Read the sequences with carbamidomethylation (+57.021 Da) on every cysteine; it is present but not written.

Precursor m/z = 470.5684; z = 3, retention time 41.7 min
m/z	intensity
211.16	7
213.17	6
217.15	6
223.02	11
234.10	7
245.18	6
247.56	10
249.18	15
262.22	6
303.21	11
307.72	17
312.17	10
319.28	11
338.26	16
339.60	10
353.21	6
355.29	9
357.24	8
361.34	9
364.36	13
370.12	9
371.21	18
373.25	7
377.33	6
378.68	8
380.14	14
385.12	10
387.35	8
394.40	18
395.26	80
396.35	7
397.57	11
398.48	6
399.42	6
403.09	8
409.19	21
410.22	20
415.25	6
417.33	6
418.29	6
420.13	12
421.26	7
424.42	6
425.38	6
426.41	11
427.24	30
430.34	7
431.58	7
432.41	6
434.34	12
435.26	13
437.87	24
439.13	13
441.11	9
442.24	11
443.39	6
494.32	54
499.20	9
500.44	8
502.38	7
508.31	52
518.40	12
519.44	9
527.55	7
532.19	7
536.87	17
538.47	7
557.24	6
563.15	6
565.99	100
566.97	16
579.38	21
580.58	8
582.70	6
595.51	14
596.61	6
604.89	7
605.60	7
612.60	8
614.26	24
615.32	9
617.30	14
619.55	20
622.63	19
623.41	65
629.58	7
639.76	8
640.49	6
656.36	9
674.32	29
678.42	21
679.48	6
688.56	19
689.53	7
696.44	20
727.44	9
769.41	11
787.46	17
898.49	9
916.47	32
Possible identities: {"TATVEDGIEVGYR": "very strong, 99%"}
Mods: none
Molecular formula: C60H96N16O23
Calculated monoisotopic mass: 1408.6834 Da
Share of listed intensity explained: 34%
Cleavages seen: 9 of 12
Organism: Saccharomyces cerevisiae
Observed mass: 1408.683 Da
Peaks accounted for: y2 (338.26) | b4-H2O (355.29) | b4 (373.25) | b8^2 (394.40) | y3 (395.26) | y3 M+1 (396.35) | y4 (494.32) | b5 (502.38) | b10^2 (508.31) | b11^2 (536.87) | b6 (617.30) | y11^2 (619.55) | y5 (623.41) | b7-H2O (656.36) | b7 (674.32) | b8-H2O (769.41) | b8 (787.46) | b9-H2O (898.49) | b9 (916.47)

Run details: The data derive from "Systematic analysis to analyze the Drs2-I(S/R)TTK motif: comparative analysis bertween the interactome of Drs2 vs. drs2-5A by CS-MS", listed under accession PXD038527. Taxonomy: Saccharomyces cerevisiae. For digestion, trypsin was used. Which instrument and fragmentation? LTQ Orbitrap Velos and CID. Fragment tolerance: 0.5 m/z.